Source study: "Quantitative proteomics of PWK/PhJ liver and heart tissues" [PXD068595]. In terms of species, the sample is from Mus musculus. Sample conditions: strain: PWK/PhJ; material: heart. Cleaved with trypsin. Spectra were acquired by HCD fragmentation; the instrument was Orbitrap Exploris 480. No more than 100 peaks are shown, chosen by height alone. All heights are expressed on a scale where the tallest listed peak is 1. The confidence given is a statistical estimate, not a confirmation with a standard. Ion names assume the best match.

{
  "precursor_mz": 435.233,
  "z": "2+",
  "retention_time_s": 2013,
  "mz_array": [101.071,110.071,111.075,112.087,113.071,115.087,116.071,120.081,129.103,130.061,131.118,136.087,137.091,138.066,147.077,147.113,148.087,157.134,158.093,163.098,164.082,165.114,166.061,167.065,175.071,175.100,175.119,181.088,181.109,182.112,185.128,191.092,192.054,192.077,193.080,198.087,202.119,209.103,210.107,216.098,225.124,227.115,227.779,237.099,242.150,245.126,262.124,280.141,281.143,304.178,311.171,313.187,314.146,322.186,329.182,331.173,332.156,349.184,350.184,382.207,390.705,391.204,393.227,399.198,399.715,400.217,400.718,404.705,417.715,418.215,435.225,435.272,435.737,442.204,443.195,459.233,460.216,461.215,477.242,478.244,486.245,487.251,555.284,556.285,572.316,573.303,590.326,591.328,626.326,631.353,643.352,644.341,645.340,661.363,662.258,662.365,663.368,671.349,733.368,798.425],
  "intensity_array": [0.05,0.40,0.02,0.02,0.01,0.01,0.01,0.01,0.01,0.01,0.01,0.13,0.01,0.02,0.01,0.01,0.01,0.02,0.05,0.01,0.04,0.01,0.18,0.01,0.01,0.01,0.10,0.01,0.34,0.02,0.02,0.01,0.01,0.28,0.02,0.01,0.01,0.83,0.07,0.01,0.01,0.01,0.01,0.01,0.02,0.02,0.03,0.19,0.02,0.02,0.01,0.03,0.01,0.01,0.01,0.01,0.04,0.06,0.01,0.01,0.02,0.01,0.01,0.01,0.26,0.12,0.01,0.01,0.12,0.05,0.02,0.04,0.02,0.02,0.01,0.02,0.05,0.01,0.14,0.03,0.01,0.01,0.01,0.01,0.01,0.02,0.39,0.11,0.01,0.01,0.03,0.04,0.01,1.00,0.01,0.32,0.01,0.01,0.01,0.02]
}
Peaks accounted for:
175.119  y1 +R
349.184  y3 +SS
477.242  y4 +Q
590.326  y5 +L
661.363  y6 +A
798.425  y7 +H
399.715  y7++
209.103  b2 +AH
280.141  b3 +A
393.227  b4 +L
158.093  y1-NH3
245.126  y2-NH3
331.173  y3-H2O
332.156  y3-NH3
459.233  y4-H2O
460.216  y4-NH3
572.316  y5-H2O
573.303  y5-NH3
643.352  y6-H2O
644.341  y6-NH3
390.705  y7-H2O++
191.092  b2-H2O
181.109  a2
147.077  SS-CO internal
157.134  AL-CO internal
175.071  SS internal
185.128  AL internal
198.087  QS-H2O internal
216.098  QS internal
242.150  LQ internal
311.171  LQS-H2O internal
313.187  ALQ internal
322.186  HAL internal
329.182  LQS internal
400.217  ALQS internal
101.071  imm Q
110.071  imm H
112.087  imm R-NH3
111.075  imm H isotope
182.112  a2 isotope
210.107  b2 isotope
281.143  b3 isotope
350.184  y3 isotope
391.204  y7-H2O++ isotope
461.215  y4-NH3 isotope
478.244  y4 isotope
591.328  y5 isotope
645.340  y6-NH3 isotope
662.365  y6 isotope
663.368  y6 2nd isotope
Proposed sequence: AHALQSSR
Conf.: 99%
Modified residues: none | Formula: C35H60N14O12 | Bond coverage: 6 of 7 | Cleavage: one end was not made by the enzyme